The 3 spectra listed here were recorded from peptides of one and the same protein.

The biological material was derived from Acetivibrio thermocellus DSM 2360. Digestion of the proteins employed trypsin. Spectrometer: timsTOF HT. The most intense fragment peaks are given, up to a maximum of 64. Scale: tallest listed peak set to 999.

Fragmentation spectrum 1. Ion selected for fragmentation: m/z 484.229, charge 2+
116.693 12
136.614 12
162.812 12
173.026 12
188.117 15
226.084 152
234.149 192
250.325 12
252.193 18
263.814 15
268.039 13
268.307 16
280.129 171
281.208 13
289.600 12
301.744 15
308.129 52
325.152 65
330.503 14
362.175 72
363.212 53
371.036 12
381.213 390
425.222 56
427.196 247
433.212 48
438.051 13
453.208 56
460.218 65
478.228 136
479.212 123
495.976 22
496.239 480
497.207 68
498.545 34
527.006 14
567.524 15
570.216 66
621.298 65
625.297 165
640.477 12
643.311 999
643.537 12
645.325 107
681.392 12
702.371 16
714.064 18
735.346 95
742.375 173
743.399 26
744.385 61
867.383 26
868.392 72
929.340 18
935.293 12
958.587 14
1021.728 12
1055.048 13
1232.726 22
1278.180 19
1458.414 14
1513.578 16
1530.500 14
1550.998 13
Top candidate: (pyro)-QNVFDFSK
Estimated probability: 99%
Peaks accounted for: y5 (643.311); y4 (496.239); y3 (381.213); y2 (234.149); y6 (742.375); y5-H2O (625.297); b2 (226.084); y4-H2O (478.228); y4-NH3 (479.212); VFD internal (362.175); FDFS internal (497.207); b5-NH3 (570.216); b3 (325.152); b3-NH3 (308.129)

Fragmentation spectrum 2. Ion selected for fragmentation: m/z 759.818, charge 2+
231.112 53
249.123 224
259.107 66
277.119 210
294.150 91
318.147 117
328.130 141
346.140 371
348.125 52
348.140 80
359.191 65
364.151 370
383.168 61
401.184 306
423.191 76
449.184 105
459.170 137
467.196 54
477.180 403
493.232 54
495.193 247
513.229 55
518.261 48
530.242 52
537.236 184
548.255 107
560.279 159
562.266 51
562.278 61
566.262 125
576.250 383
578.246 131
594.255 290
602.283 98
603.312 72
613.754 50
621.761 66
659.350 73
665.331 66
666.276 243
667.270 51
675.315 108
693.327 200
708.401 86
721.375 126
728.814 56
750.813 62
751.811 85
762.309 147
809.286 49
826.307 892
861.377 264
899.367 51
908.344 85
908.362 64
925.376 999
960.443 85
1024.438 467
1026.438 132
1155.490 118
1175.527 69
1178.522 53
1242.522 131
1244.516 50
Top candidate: EFSMVVC(cam)ENEM(ox)K
Estimated probability: 99%
Peaks accounted for: y7 (925.376); y6 (826.307); y8 (1024.438); b4-H2O (477.180); b5-H2O (576.250); b3-H2O (346.140); b3 (364.151); b5 (594.255); y7-CH4SO (861.377); b4 (495.193); y5 (666.276); a2 (249.123); b2 (277.119); b6 (693.327); y4 (537.236); y6-CH4SO (762.309); y9++ (578.246); y10 (1242.522); a5 (566.262); y9 (1155.490); SMV internal (318.147); b6-H2O (675.315); y2 (294.150); y7-NH3 (908.344); y8-CH4SO (960.443); y3 (423.191); y10++ (621.761); a6 (665.331); b2-H2O (259.107); y3-CH4SO (359.191); parent-H2O++ (750.813); a4 (467.196); y10-CH4SO (1178.522); y6-NH3 (809.286)

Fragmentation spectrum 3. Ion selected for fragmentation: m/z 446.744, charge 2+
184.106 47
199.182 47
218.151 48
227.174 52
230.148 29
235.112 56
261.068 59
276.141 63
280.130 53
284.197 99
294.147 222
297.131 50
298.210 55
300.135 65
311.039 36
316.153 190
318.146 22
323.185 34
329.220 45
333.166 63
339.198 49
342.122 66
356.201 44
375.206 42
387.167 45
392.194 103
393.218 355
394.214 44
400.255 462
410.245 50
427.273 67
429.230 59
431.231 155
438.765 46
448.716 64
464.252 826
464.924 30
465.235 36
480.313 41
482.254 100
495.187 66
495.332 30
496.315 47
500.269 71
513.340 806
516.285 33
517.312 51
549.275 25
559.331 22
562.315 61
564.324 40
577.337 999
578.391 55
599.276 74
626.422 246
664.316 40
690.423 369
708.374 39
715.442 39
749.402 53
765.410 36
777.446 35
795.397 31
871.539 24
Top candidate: DSLLAVM(ox)K
Estimated probability: 99%
Peaks accounted for: y5 (577.337); y4 (464.252); y5-CH4SO (513.340); y4-CH4SO (400.255); y6 (690.423); y3 (393.218); y6-CH4SO (626.422); y2 (294.147); b3 (316.153); LAVM(ox) internal (431.231); b5-H2O (482.254); LAV internal (284.197); b5 (500.269); b4 (429.230); LLA internal (298.210); LL internal (227.174); LL-CO internal (199.182); y3-CH4SO (329.220); y3-H2O (375.206); y7 (777.446); y2-CH4SO (230.148); AVM(ox) internal (318.146)

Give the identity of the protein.
Endo-1,4-beta-xylanase Z (xynZ, P10478).

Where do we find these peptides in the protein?
EFSMVVCENEMK (552-563), QNVFDFSK (571-578), DSLLAVMK (616-623).

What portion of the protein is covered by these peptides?
Coverage = 28/837 residues = 3%.